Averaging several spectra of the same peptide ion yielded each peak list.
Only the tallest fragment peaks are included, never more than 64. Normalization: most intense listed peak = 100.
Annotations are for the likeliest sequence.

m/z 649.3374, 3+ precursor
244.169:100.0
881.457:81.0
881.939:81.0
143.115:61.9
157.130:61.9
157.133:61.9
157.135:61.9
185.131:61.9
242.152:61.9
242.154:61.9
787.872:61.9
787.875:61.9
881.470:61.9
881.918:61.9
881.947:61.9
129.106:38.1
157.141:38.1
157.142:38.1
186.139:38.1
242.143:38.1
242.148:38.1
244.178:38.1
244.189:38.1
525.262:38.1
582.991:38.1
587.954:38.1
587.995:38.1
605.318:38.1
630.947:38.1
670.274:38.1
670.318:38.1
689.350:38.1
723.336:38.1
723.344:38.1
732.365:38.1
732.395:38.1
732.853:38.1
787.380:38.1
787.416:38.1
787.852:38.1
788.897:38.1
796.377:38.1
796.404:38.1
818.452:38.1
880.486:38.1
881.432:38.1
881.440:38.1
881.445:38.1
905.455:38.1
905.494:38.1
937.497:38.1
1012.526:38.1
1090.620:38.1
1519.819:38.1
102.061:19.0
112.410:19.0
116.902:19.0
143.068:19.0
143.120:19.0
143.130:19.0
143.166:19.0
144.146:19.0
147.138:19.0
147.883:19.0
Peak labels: y1-H2O 129.106, a2 157.133, b2 185.131, b3 242.152, y2 244.169, y13-H2O++ 723.344, y13++ 732.365, y14-H2O++ 787.380, y14-H2O++ isotope 787.872, y14-NH3++ 787.875, y14++ 796.377, y16++ 881.440, y8 905.494, y10 1090.620
Likeliest peptide: ALGLQEEDGKDATRAFPK
Estimated confidence: 0.90
Modified residues: none | Theoretical neutral mass: 1944.9905 Da | Matched intensity: 27%

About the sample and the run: This sample is of Zea mays origin. Fragmentation method: CID.